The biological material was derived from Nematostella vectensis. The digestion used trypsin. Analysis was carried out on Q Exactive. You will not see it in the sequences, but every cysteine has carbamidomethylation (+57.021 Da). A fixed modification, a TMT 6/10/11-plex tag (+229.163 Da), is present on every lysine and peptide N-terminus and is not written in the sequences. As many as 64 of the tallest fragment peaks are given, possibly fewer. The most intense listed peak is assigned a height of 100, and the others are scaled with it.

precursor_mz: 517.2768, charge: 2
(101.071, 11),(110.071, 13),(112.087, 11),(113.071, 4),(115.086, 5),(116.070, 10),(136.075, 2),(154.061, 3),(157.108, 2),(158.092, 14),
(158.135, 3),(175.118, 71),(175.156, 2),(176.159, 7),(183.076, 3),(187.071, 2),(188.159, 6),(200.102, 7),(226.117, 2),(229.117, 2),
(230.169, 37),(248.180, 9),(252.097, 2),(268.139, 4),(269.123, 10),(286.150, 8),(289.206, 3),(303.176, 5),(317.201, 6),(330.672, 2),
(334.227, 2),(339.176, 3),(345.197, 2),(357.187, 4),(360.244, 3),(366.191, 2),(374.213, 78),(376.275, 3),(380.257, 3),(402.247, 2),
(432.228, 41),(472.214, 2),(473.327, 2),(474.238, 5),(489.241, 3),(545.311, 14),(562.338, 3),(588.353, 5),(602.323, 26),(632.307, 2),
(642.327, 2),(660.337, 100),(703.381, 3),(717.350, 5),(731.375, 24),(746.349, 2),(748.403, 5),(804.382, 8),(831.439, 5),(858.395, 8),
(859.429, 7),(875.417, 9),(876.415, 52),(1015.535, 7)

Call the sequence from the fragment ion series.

Precursor neutral mass is 1032.539 Da (m/z 517.2768, charge state 2+).

y ladder as read from the C-terminus, with water plus a proton (19.018) as the base:
y1 175.118: +156.100 = R
y2 303.176: +128.058 = Q
y3 374.213: +71.037 = A
y4 489.241: +115.028 = D
y5 602.323: +113.082 = L/I
y6 717.350: +115.027 = D
Intact peptide (MH+) less the final y ion: 316.20 = S with the terminal +229.16

Starting from a proton (1.007), the b series reads from the N-terminus:
b1 317.201: +316.194 = S with the terminal +229.16
b2 432.228: +115.027 = D
b3 545.311: +113.083 = L/I
b4 660.337: +115.026 = D
b5 731.375: +71.038 = A
b6 859.429: +128.054 = Q
The whole peptide (MH+ - H2O) lies 156.11 above the last b ion, matching R

SDLDAQR, calculated mass 1032.540 Da, is the peptide that was matched. Caveat: nothing in these steps tells L from I.

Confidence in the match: firm
What each peak is: immonium Q at 101.07, immonium R-NH3 at 112.09, y1-H2O at 157.11, y1-NH3 at 158.09, y1 at 175.12, int DA at 187.07, int AQ at 200.10, int DL at 229.12, cleaved tag at 230.17, y2-NH3 at 286.15, a1 at 289.21, y2 at 303.18, b1 at 317.20, y3-NH3 at 357.19, y3 at 374.21, b2 at 432.23, y4-NH3 at 472.21, y4 at 489.24, b3 at 545.31, y5 at 602.32, b4-H2O at 642.33, b4 at 660.34, a5 at 703.38, y6 at 717.35, b5 at 731.38, a6 at 831.44, b6 at 859.43